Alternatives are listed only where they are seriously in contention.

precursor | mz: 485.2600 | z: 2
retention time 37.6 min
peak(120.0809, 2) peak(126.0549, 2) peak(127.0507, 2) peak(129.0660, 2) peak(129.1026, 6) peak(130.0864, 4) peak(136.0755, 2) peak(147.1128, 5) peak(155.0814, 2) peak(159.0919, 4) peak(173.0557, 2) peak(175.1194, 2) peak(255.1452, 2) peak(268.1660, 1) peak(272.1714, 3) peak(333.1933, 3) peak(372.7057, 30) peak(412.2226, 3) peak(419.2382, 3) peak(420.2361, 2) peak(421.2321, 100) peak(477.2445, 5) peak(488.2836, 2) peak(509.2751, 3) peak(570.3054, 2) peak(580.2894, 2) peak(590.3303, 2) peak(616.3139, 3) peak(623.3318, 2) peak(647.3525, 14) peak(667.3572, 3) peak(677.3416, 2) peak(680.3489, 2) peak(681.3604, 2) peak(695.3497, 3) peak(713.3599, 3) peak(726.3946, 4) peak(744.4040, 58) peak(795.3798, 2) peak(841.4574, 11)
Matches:
1. GAPPGLGSWK: very high
Modified residues: none; Monoisotopic mass: 968.5080 Da; Bond coverage: 7 of 9; Protein's organism: Homo sapiens; Measured neutral mass: 968.505 Da; Stretches of unproven order: G1-A2, G7-S8
Peaks accounted for:
peak(120.0809, 2) [none] peak(126.0549, 2) [none] peak(127.0507, 2) [none] peak(129.0660, 2) [b2] peak(129.1026, 6) [y1-H2O] peak(130.0864, 4) [y1-NH3] peak(136.0755, 2) [none] peak(147.1128, 5) [y1] peak(155.0814, 2) [internal-PG] peak(159.0919, 4) [imm(W)] peak(173.0557, 2) [none] peak(175.1194, 2) [none] peak(255.1452, 2) [none] peak(268.1660, 1) [internal-PGL] peak(272.1714, 3) [none] peak(333.1933, 3) [y2] peak(372.7057, 30) [y7++] peak(412.2226, 3) [y8-H2O++] peak(419.2382, 3) [none] peak(420.2361, 2) [none] peak(421.2321, 100) [y8++] peak(477.2445, 5) [y4] peak(488.2836, 2) [none] peak(509.2751, 3) [internal-PPGLGS] peak(570.3054, 2) [none] peak(580.2894, 2) [none] peak(590.3303, 2) [y5] peak(616.3139, 3) [none] peak(623.3318, 2) [none] peak(647.3525, 14) [y6] peak(667.3572, 3) [none] peak(677.3416, 2) [none] peak(680.3489, 2) [none] peak(681.3604, 2) [none] peak(695.3497, 3) [none] peak(713.3599, 3) [none] peak(726.3946, 4) [y7-H2O] peak(744.4040, 58) [y7] peak(795.3798, 2) [none] peak(841.4574, 11) [y8]

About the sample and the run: Source species: Homo sapiens. Ion dissociation was performed by HCD.